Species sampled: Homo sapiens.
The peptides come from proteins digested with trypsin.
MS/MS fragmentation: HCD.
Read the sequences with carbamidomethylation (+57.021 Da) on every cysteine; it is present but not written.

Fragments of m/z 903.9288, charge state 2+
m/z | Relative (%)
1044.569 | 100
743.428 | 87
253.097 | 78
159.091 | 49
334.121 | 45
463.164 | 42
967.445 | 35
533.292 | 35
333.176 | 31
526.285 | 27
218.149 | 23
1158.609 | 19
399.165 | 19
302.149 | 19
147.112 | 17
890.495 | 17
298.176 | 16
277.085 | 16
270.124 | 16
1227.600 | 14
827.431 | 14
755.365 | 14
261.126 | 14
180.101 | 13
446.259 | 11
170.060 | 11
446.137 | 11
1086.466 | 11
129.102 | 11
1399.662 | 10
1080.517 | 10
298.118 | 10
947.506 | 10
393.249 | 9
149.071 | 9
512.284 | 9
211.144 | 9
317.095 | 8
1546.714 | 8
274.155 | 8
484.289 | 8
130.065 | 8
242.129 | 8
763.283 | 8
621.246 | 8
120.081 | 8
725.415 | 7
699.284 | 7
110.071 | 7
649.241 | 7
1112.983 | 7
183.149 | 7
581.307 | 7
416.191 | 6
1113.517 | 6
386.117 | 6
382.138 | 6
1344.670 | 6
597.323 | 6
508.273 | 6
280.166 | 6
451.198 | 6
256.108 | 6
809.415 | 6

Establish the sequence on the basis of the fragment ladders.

Since the precursor at m/z 903.9288 has charge 2+, its neutral mass is 1805.843 Da.

From a start of water plus a proton (19.018), the y ions read from the C-terminal end:
y1 147.112: +128.094 = K
y2 218.149: +71.037 = A
y3 333.176: +115.027 = D
y4 446.259: +113.083 = L/I
y5 533.292: +87.033 = S
y7 743.428: +210.136 = perhaps L/I + P (order unknown)
y8 890.495: +147.067 = F
y10 1044.569: +154.074 = perhaps G + P (order unknown)
y11 1158.609: +114.040 = N
Intact peptide (MH+) less the final y ion: 648.24 = a gap, not read here

b series from the N-terminal end, starting value H+ (1.007):
b2 334.121: +333.114 = perhaps M(+15.99) + W (order unknown)
b3 463.164: +129.043 = E
b4 649.241: +186.077 = W
b5 763.283: +114.042 = N

These steps get as far as <333.114>EWN<154.074>F<210.136>SLDAK, leaving the gaps open. Mass does not tell L from I, so L stands for either.

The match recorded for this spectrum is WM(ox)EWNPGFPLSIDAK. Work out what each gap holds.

Gap 333.114 -> WM(ox) (333.115)
Gap 154.074 -> PG (154.074)
Gap 210.136 -> PL (210.137)
Peptide mass: 1805.845 Da (calculated).

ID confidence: 0.99
Peak labels: {"imm. F": 120.081, "y1-H2O": 129.102, "y1": 147.112, "imm. W": 159.091, "PL-CO internal": 183.149, "PL internal": 211.144, "y2": 218.149, "b2-CH4SO": 270.124, "M(ox)E internal": 277.085, "PLS-H2O internal": 280.166, "PLS internal": 298.176, "PGF internal": 302.149, "y3": 333.176, "b2": 334.121, "b3-CH4SO": 399.165, "NPGF internal": 416.191, "y4": 446.259, "b3": 463.164, "PGFPL internal": 512.284, "PLSID internal": 526.285, "y5": 533.292, "PLSIDA internal": 597.323, "a4": 621.246, "b4": 649.241, "b5-CH4SO": 699.284, "y7-H2O": 725.415, "y7": 743.428, "b5": 763.283, "y8": 890.495, "y10": 1044.569, "y11": 1158.609}